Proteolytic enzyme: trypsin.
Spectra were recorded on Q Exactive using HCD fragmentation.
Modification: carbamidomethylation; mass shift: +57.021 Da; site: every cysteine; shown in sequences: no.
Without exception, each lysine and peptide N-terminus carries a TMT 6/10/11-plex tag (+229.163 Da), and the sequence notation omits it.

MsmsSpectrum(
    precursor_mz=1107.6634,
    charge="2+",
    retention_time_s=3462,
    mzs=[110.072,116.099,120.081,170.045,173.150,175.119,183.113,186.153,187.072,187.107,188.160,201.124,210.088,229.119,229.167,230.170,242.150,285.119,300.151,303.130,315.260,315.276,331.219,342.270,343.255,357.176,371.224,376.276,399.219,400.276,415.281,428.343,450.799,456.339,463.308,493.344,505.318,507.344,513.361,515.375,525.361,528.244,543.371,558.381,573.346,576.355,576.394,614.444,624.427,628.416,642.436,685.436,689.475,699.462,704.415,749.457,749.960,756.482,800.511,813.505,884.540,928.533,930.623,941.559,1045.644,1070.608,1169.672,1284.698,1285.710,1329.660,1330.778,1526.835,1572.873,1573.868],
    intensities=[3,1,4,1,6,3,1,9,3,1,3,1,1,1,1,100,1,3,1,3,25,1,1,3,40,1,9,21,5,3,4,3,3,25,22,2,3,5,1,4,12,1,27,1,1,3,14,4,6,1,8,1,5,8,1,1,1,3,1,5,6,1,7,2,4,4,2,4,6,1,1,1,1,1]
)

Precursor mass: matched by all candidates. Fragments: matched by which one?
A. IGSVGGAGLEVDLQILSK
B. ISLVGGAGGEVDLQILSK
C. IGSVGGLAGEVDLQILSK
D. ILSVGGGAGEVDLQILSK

Chosen: D (ILSVGGGAGEVDLQILSK). Matched b and y ions per candidate: 12 for A, 18 for B, 15 for C and 20 for D.

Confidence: 0.99
Fragment annotation:
* 376.276 = y1
* 463.308 = y2
* 576.394 = y3
* 689.475 = y4
* 930.623 = y6
* 1045.644 = y7
* 1330.778 = y10
* 1572.873 = y14
* 343.255 = b1
* 456.339 = b2
* 543.371 = b3
* 642.436 = b4
* 699.462 = b5
* 756.482 = b6
* 813.505 = b7
* 884.540 = b8
* 941.559 = b9
* 1070.608 = b10
* 1169.672 = b11
* 1284.698 = b12
* 558.381 = y3-18
* 800.511 = y5-17
* 525.361 = b3-18
* 624.427 = b4-18
* 315.260 = a1
* 428.343 = a2
* 515.375 = a3
* 614.444 = a4
* 183.113 = LS-18 internal
* 187.072 = GE internal
* 187.107 = SV internal
* 201.124 = LS internal
* 229.119 = EV internal
* 242.150 = LQ internal
* 357.176 = DLQ internal
* 230.170 = whole tag
* 1285.710 = b12 iso1
* 1573.868 = y14 iso1